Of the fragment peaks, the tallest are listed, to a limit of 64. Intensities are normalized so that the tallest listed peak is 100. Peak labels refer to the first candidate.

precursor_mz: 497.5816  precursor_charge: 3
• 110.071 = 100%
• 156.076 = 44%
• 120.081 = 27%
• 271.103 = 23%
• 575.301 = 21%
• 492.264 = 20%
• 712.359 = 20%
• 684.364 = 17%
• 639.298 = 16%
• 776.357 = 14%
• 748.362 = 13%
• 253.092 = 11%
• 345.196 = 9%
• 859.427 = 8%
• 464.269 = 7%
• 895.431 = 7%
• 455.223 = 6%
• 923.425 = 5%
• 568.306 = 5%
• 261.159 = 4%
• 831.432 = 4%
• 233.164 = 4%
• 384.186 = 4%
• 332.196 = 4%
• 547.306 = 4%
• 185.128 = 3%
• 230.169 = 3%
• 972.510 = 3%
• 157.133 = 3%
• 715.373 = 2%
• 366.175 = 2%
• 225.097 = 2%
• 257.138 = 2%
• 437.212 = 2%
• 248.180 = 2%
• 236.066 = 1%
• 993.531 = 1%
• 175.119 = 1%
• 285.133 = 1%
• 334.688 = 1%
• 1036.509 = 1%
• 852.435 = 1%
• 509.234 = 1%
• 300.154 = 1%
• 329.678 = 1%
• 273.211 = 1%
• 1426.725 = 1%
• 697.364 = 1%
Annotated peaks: 156.076 y1; 271.103 y2; 384.186 y3; 455.223 y4; 568.306 y5; 715.373 y6; 852.435 y7; 345.196 b1; 492.264 b2; 639.298 b3; 776.357 b4; 923.425 b5; 1036.509 b6; 253.092 y2-H2O; 366.175 y3-H2O; 437.212 y4-H2O; 697.364 y6-H2O; 575.301 b3-CH4SO; 712.359 b4-CH4SO; 859.427 b5-CH4SO; 972.510 b6-CH4SO; 464.269 a2; 748.362 a4; 895.431 a5; 157.133 internal LA-CO; 185.128 internal LA; 233.164 internal FL-CO; 257.138 internal HF-CO; 261.159 internal FL; 285.133 internal HF; 300.154 internal AID; 332.196 internal FLA; 110.071 imm. H; 120.081 imm. F; 230.169 intact tag
Best hit: (+229.16)-DFM(+15.99)HFLAIDH - firm, 99%
Modified residues: a TMT 6/10/11-plex tag on the N-terminus and oxidation on M3; Formula: C66[13C]4H100N15[15N]O18S; Bonds covered: 9 of 9; Protein match: 2-hydroxyacyl-CoA lyase 2 (NEMVEDRAFT_v1g168076, A7S9N4); Protein's organism: Nematostella vectensis; Precursor neutral mass: 1489.723 Da; Residues the ladder does not order: none

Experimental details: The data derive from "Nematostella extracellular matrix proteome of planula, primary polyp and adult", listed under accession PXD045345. Organism(s): Nematostella vectensis. Conditions of this sample: material: decellularized mesoglea (extracellular matrix). Digest: trypsin. The mass spectrometer used for acquisition was Q Exactive.